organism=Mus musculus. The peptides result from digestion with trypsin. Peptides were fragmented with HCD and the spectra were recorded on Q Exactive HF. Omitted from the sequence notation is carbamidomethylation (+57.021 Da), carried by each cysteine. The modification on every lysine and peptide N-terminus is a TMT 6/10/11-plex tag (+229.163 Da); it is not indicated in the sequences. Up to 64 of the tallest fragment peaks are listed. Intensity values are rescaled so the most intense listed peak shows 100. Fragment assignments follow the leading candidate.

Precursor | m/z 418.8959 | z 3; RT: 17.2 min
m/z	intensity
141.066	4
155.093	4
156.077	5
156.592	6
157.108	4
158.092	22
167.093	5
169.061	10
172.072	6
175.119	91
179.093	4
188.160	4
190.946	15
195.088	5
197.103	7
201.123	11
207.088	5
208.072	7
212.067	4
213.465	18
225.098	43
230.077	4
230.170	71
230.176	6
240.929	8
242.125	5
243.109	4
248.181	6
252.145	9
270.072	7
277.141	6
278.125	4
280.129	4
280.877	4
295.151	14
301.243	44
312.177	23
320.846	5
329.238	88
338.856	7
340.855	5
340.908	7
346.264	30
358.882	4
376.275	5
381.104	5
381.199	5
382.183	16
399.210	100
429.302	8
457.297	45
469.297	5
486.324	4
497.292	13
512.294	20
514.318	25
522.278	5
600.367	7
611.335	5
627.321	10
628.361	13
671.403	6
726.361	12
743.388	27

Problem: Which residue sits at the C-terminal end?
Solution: Arginine (R).

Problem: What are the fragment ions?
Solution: {"175.12": "y1 +R", "312.18": "y2 +H", "156.59": "y2^2", "399.21": "y3 +S", "512.29": "y4 +I", "627.32": "y5 +D", "329.24": "b1 +V", "457.30": "b2 +Q", "514.32": "b3 +G", "628.36": "b4 +N", "743.39": "b5 +D", "157.11": "y1-H2O", "158.09": "y1-NH3", "295.15": "y2-NH3", "381.20": "y3-H2O", "382.18": "y3-NH3", "497.29": "b3-NH3", "611.34": "b4-NH3", "726.36": "b5-NH3", "301.24": "a1", "429.30": "a2", "486.32": "a3", "600.37": "a4", "172.07": "int. GN", "197.10": "int. SH-CO", "201.12": "int. IS", "207.09": "int. SH-H2O", "225.10": "int. SH", "230.08": "int. ND", "230.17": "tag ion"}

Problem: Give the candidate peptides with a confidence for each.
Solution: VQGNDISHR
How sure: 99%

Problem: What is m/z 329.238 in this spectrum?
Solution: The signal at m/z 329.238 is annotated b1: the first residue (V), charge 1+.